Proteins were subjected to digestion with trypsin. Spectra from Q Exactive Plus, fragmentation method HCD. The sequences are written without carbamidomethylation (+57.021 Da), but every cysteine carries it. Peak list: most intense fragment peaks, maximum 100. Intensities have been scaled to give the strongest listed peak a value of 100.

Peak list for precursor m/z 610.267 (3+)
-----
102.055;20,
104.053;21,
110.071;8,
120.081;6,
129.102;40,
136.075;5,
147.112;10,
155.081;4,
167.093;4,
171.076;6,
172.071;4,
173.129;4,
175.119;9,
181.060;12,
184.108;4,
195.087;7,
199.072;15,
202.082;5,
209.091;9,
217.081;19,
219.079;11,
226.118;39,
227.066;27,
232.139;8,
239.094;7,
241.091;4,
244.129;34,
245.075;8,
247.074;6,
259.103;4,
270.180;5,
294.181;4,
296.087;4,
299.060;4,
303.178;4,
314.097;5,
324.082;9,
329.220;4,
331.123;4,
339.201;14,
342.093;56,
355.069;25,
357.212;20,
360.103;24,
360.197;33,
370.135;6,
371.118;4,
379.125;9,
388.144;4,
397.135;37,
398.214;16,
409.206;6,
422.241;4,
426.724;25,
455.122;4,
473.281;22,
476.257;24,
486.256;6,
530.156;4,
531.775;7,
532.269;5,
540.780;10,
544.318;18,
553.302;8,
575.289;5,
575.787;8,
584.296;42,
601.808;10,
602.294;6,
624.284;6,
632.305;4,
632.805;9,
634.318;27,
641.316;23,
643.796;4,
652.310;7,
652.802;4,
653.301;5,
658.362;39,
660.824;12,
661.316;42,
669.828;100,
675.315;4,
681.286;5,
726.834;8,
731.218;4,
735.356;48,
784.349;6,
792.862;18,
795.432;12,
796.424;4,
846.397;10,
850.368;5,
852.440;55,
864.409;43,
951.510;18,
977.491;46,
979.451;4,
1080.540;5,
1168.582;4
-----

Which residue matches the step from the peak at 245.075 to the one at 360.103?
Gap 115.028: aspartate (D), residue mass 115.027.

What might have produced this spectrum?
EDDMGNSEVGHNALGAGR [0.99]

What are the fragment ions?
102.055	a1+
104.053	imm M
110.071	imm H
167.093	internal GH-CO
172.071	internal GN
175.119	y1+
195.087	internal GH
202.082	internal NS
217.081	a2+
219.079	internal DM-CO
227.066	b2-H2O+
232.139	y2+
241.091	internal GNS-H2O
245.075	b2+
247.074	internal DM
259.103	internal GNS
303.178	y3+
331.123	internal NSE
342.093	b3-H2O+
360.103	b3+
360.197	y4+
388.144	internal GNSE
398.214	y8++
426.724	y9++
473.281	y5+
476.257	y10++
530.156	b5-H2O+
531.775	y11-H2O++
532.269	y11-NH3++
540.780	y11++
544.318	y6+
575.289	y12-H2O++
575.787	y12-NH3++
584.296	y12++
632.305	y13-H2O++
632.805	y13-NH3++
641.316	y13++
658.362	y7+
660.824	y14-H2O++
661.316	y14-NH3++
669.828	y14++
726.834	y15-NH3++
784.349	y16-NH3++
792.862	y16++
850.368	y17++
852.440	y9+
951.510	y10+
Likely co-fragmented peptide: DKIETPDQFK (2+, m/z 610.81): y1+ 147.112, b2+ 244.129, y2+ 294.181, b3+ 357.212, y3+ 422.241, b4+ 486.256, y5+ 634.318, y7+ 864.409, y8+ 977.491